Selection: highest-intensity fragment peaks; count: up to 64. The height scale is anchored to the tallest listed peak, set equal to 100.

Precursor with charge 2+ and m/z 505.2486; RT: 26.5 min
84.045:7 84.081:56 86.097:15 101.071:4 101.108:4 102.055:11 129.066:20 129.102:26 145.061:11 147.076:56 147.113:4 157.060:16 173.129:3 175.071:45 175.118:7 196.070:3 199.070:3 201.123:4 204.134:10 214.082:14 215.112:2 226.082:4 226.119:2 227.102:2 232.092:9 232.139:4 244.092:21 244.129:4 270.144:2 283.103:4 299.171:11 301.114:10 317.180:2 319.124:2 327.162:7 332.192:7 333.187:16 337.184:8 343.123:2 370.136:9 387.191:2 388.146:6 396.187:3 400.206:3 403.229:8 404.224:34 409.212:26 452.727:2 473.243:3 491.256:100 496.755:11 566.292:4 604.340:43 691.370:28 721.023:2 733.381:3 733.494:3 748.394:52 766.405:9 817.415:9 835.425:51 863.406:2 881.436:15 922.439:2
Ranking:
1. SSSGSLSATGR (prob. 99%)
Mods: none | Theoretical neutral mass: 1008.4836 Da | Precursor error: -0.9 ppm | Bonds covered: 9 of 10 | Source protein: Lamin-B2 (LMNB2, Q03252) | Location: 420-430 | Taxon: Homo sapiens | Observed mass: 1008.483 Da | Order not shown by the fragments: none
Peak annotations: 86.097 [immonium L/I], 145.061 [int SG], 147.076 [a2], 157.060 [b2-H2O], 173.129 [int SL-CO], 175.071 [b2], 175.118 [y1], 201.123 [int SL], 214.082 [int SSG-H2O], 215.112 [y2-NH3], 232.092 [int SSG], 232.139 [y2], 244.092 [b3-H2O], 301.114 [b4-H2O], 319.124 [b4], 333.187 [y3], 337.184 [y7-H2O(2+)], 388.146 [b5-H2O], 404.224 [y4], 409.212 [y9-H2O(2+)], 452.727 [y10-H2O(2+)], 473.243 [y5-H2O], 491.256 [y5], 604.340 [y6], 691.370 [y7], 748.394 [y8], 817.415 [y9-H2O], 835.425 [y9]

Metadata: The origin of the sample is Homo sapiens. Recorded for this sample: strain: HCA2-hTert; material: primary fibroblasts; genotype: ATG7 knockout; treatment: heavy SILAC labeling (13C6 Arg, 13C6 Lys); time: 6 days of labeling; medium: SILAC MEM with 15% dialyzed FBS; setting: confluent quiescent culture. Frag. method: HCD.